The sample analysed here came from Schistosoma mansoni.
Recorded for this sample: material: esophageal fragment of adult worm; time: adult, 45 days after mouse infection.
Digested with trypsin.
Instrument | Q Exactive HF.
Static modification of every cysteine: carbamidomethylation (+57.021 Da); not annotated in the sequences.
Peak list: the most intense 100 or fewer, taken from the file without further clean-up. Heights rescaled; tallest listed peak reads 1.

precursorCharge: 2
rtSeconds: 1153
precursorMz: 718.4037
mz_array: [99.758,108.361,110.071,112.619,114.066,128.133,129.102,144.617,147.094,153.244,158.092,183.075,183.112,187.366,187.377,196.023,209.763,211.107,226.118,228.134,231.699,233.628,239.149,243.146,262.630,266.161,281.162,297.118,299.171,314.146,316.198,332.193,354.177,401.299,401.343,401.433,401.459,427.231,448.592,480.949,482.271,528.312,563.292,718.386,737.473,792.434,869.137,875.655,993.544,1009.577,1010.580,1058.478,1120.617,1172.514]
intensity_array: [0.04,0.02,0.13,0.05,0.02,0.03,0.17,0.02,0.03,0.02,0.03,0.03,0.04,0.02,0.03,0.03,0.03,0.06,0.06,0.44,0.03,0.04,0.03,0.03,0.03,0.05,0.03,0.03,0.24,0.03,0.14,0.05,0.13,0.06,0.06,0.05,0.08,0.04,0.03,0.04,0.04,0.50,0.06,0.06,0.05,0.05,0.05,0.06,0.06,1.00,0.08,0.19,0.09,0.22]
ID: LNAQPQQKPVNAK (0.90)
Modifications: none; Formula: C62H106N20O19; Precursor error: -1.0 ppm; Measured neutral mass: 1434.793 Da
Assignments: 1009.577 y(9), 528.312 y(5), 228.134 b(2), 299.171 b(3), 129.102 y(1)-H2O, 354.177 int QPQ, 1120.617 y(10)-NH3, 1010.580 y(9) 13C, 226.118 int QP, 211.107 b(2)-NH3, 332.193 y(3), 427.231 b(4), 482.271 int PQQK, 314.146 int NAQ, 281.162 b(3)-H2O